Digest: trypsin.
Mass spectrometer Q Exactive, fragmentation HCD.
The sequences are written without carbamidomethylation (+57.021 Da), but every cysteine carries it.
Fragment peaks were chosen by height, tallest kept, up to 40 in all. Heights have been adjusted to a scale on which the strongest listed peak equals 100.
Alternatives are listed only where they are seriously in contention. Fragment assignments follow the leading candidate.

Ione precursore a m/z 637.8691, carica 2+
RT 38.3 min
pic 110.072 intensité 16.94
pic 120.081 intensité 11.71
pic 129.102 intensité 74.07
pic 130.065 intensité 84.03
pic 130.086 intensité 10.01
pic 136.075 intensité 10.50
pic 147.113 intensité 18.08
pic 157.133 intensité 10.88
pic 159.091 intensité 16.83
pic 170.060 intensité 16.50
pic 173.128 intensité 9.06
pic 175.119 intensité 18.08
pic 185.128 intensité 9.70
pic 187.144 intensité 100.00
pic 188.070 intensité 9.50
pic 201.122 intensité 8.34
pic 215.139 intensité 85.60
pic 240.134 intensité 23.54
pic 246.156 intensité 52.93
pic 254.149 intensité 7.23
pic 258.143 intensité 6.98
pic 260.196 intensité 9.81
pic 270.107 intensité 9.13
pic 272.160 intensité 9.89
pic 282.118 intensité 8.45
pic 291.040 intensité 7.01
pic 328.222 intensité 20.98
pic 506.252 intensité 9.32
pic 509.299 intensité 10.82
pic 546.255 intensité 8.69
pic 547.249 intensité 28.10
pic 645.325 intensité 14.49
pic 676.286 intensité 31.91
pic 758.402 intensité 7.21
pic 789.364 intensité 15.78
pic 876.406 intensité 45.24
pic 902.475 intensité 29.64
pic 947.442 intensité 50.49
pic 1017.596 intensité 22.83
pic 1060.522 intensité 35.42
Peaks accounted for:
m/z 147.113: y1
m/z 260.196: y2
m/z 1017.596: y9
m/z 509.299: y9++
m/z 258.143: b2
m/z 129.102: y1-H2O
m/z 130.086: y1-NH3
m/z 240.134: b2-H2O
m/z 136.075: imm(Y)
Likeliest peptide: KEPGDLYVILK 0.90
PTMs: none; Formula: C60H99N13O17; Theoretical neutral mass: 1273.7282 Da; Error: -3.6 ppm; Intensity explained: 19%; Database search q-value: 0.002; Observed mass: 1273.724 Da; Order taken from the database: K1-E2, P3-I9